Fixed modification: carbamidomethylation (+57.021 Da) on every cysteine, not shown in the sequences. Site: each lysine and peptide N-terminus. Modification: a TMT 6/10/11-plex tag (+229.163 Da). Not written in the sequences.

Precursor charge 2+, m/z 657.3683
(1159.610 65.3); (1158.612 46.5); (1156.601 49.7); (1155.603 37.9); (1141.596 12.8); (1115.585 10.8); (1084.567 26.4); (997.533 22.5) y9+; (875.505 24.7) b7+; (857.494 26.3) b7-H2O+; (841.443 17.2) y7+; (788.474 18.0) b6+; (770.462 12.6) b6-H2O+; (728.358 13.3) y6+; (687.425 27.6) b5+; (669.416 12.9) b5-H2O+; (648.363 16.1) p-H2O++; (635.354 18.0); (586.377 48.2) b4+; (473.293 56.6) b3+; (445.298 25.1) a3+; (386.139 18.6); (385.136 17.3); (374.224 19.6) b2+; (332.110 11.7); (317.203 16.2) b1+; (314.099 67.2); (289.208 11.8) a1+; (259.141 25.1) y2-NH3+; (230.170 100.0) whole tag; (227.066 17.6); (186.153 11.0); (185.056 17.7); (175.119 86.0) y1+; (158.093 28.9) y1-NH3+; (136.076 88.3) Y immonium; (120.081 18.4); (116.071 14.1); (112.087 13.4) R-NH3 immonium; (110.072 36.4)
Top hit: SGVLTTSYTR
Posterior probability: 99%
Alternatives: none found
Modified residues: only the fixed ones
Elemental formula: C54[13C]4H97N14[15N]O19
Precursor error: +2.3 ppm
Explained intensity: 59%
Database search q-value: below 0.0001
Protein match: LEM domain-containing protein Bocksbeutel (bocks, Q709R6)
Protein positions: 163-172
Measured neutral mass: 1312.722 Da

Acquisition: Sampled organism(s): Drosophila melanogaster. Recorded for this sample: extract: iPOND streptavidin pull-down of EdU-labelled nascent chromatin; multiplexed conditions: EdU pulse and thymidine chase replicates. The peptides result from digestion with trypsin. Fragmented by HCD.